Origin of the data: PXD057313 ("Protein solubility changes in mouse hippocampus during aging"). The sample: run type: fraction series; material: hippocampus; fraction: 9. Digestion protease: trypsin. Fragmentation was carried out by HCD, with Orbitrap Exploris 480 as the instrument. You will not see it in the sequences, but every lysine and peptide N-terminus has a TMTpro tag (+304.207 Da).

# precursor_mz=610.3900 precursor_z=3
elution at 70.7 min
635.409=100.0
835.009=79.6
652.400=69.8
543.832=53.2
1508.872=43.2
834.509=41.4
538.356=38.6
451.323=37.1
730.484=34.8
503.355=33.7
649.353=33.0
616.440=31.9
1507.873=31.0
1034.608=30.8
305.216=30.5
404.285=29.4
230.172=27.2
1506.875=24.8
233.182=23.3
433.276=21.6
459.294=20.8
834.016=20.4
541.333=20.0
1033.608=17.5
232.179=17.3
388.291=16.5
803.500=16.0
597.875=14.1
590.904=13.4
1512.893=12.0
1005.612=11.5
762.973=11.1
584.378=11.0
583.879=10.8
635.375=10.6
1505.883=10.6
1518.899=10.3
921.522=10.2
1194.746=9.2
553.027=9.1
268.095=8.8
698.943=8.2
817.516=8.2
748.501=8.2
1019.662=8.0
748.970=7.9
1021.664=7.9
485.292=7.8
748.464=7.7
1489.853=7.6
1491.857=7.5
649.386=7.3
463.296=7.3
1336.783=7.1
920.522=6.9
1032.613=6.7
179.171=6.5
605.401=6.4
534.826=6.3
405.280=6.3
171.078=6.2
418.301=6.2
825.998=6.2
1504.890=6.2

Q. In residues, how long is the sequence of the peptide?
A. 8 residues long.

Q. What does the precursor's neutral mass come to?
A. 1828.148 Da, calculated as (m/z − 1.00728) × 3.

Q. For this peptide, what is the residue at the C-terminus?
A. Lysine, symbol K.

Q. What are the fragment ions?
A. 451.323 = y1, 538.356 = y2, 635.409 = y3, 748.501 = y4, 590.904 = y5^2+, 698.943 = y7^2+, 433.276 = b1, 649.353 = b3, 541.333 = b4^2+, 1194.746 = b5, 597.875 = b5^2+, 730.484 = y4-H2O, 405.280 = a1, 649.386 = int TDK, 305.216 = whole tag

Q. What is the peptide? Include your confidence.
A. QTDKLPSK
How sure: 0.90

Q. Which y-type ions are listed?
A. y1, y2, y3, y4, y5 and y7.